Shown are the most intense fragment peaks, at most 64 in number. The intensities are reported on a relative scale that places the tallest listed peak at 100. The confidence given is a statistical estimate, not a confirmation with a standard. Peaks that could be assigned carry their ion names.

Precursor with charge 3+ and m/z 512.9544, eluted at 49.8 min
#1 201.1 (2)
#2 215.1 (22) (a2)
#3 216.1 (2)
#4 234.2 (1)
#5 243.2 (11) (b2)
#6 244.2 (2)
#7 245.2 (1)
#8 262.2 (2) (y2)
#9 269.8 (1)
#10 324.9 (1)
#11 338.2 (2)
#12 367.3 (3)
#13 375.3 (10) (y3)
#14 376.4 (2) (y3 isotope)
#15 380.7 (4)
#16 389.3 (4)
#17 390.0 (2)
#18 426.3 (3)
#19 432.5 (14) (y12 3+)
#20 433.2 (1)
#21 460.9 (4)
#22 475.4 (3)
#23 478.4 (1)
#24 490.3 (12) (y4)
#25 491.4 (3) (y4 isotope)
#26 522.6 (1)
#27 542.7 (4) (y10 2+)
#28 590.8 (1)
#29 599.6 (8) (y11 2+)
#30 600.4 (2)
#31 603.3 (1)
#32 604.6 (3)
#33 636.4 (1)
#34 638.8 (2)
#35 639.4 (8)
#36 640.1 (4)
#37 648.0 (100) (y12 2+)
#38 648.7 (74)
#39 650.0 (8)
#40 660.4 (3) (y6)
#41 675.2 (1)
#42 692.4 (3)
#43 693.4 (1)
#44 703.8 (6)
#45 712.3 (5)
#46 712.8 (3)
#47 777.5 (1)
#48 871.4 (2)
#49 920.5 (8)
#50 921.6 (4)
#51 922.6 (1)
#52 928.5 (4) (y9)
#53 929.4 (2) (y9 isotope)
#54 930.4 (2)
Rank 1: LEPLRGPNGLDLSR (confidence 99%)
Error: -0.4 ppm
Matched intensity: 52%
Bond coverage: 8 of 13
Protein match: Photosystem II CP43 reaction center protein (psbC, P56778)
Organism: Arabidopsis thaliana

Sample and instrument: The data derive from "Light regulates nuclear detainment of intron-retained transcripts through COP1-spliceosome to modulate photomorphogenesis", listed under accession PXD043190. Organism(s): Arabidopsis thaliana. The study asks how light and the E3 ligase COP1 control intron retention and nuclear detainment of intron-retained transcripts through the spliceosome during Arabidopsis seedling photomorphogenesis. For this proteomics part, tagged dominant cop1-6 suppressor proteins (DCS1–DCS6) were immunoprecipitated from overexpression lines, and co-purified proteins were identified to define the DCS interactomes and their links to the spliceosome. Conditions of this sample: genotype: DCS6 overexpression (YFP tag); treatment: immunoprecipitation bait DCS6 (YFP tag). Digest: trypsin. Instrument = Orbitrap Fusion; fragmentation = HCD. Low-resolution MS/MS; allow 0.5 m/z on fragment masses.